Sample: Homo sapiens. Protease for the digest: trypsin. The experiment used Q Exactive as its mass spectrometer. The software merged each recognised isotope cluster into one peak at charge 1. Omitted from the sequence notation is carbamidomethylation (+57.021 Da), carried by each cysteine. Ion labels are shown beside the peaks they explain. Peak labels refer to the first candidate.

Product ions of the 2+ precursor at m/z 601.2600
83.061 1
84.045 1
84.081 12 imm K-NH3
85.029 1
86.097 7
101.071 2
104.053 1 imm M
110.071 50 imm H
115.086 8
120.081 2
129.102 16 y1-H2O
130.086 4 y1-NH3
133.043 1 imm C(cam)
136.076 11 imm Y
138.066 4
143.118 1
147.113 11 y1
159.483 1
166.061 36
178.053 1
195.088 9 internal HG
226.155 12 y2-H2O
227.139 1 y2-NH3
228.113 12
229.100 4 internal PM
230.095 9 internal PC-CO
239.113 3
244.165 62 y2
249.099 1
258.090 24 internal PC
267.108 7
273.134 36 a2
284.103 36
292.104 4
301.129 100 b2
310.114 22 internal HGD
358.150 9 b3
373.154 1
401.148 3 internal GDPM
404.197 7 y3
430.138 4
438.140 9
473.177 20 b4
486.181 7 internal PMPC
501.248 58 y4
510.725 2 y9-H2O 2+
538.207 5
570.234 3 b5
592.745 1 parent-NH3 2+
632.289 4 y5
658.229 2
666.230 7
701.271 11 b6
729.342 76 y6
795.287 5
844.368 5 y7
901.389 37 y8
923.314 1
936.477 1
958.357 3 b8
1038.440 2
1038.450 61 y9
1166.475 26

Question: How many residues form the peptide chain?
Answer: It has 10 residues.

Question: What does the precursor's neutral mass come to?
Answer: 1200.505 Da, the result of (m/z minus 1.00728) times 2.

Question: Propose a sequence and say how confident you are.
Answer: YHGDPMPCPK 99%

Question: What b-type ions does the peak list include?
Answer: b2, b3, b4, b5, b6 and b8.